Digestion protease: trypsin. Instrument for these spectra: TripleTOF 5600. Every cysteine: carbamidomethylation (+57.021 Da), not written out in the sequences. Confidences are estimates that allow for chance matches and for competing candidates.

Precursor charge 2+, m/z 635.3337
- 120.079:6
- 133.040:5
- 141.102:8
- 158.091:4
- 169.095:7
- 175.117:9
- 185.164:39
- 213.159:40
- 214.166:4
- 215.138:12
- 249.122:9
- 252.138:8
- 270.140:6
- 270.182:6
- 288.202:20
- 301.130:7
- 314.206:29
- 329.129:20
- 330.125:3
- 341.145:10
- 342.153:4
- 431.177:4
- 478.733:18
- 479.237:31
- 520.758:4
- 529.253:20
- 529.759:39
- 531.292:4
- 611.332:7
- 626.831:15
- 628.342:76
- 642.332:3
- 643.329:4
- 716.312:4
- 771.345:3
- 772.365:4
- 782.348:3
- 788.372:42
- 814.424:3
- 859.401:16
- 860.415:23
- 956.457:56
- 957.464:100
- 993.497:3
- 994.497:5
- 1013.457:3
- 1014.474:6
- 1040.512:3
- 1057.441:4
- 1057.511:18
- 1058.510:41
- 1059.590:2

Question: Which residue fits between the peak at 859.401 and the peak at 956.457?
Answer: The spacing comes out at 97.056. That corresponds to proline (P), residue mass 97.053.

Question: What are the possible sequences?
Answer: VITPACPNELR (prob. 0.99)

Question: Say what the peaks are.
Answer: 141.102 int. PA-CO; 158.091 y1-NH3+; 169.095 int. PA; 175.117 y1+; 185.164 a2+; 213.159 b2+; 215.138 int. IT; 288.202 y2+; 314.206 b3+; 329.129 int. PAC; 341.145 int. PNE; 478.733 y8++; 529.253 y9++; 531.292 y4+; 626.831 precursor-NH3++; 628.342 y5+; 642.332 b6+; 771.345 y6-NH3+; 788.372 y6+; 859.401 y7+; 956.457 y8+; 1057.511 y9+